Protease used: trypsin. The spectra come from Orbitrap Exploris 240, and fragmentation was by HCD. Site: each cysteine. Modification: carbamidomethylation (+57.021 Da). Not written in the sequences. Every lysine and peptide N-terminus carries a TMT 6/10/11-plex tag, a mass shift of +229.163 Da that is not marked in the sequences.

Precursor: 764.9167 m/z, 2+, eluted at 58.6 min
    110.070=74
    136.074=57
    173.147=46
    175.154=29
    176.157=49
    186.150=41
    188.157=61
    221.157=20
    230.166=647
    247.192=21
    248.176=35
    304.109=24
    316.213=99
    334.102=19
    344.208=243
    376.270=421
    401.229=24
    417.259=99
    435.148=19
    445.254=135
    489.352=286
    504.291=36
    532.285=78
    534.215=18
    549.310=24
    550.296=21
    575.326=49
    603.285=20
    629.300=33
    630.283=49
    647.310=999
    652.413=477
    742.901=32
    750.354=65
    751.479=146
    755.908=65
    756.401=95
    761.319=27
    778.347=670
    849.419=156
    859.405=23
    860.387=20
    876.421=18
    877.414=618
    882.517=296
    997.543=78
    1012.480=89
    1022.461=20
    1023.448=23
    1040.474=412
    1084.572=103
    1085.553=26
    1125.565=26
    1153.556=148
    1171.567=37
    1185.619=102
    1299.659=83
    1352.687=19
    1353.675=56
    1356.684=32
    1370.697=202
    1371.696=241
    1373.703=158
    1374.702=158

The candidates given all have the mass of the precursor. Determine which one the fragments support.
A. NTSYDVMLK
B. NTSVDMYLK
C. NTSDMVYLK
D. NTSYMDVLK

C; NTSDMVYLK. Compare the matched b and y ions: 10 for A, 12 for B, 16 for C and 10 for D.

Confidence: 0.99
Peak annotations: [(136.074, "immonium Y"), (230.166, "tag ion"), (304.109, "internal TSD"), (316.213, "a1"), (334.102, "internal SDM"), (344.208, "b1"), (376.270, "y1"), (417.259, "a2"), (435.148, "internal TSDM"), (445.254, "b2"), (489.352, "y2"), (504.291, "a3"), (532.285, "b3"), (629.300, "b4-H2O"), (630.283, "b4-NH3"), (647.310, "b4"), (652.413, "y3"), (750.354, "a5"), (751.479, "y4"), (755.908, "prec-H2O++"), (756.401, "prec-NH3++"), (761.319, "b5-NH3"), (778.347, "b5"), (849.419, "a6"), (859.405, "b6-H2O"), (860.387, "b6-NH3"), (877.414, "b6"), (882.517, "y5"), (997.543, "y6"), (1012.480, "a7"), (1022.461, "b7-H2O"), (1023.448, "b7-NH3"), (1040.474, "b7"), (1084.572, "y7"), (1125.565, "a8"), (1153.556, "b8"), (1185.619, "y8")]